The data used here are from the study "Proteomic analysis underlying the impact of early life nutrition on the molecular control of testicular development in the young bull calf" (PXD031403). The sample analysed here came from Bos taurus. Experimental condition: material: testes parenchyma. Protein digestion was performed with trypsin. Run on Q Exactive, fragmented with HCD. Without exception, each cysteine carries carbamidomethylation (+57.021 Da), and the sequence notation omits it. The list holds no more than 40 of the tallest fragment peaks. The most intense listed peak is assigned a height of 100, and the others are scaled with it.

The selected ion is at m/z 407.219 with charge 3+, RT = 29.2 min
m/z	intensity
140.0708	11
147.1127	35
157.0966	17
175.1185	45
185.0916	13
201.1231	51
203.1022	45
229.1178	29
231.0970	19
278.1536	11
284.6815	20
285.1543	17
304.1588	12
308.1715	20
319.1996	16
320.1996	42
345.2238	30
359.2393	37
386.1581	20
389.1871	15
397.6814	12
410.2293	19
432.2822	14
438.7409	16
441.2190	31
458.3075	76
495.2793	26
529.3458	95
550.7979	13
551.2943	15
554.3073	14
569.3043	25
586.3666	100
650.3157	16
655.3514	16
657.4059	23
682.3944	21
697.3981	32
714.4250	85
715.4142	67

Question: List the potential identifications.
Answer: TELGHLGEVHK
Assignment confidence: 0.99

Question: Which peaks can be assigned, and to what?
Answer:
ion	m/z
y1	147.1127
y5	569.3043
y5^2	285.1543
y6	682.3944
y7^2	410.2293
y8^2	438.7409
y9^2	495.2793
b2	231.0970
y5-H2O	551.2943
y10-H2O^2	550.7979
a2	203.1022
int(LGH)	308.1715
Likely also present: VGQAVALR (2+), giving b2 157.0966, y1 175.1185, y3 359.2393, y4 458.3075, y5 529.3458, y6 657.4059, y7 714.4250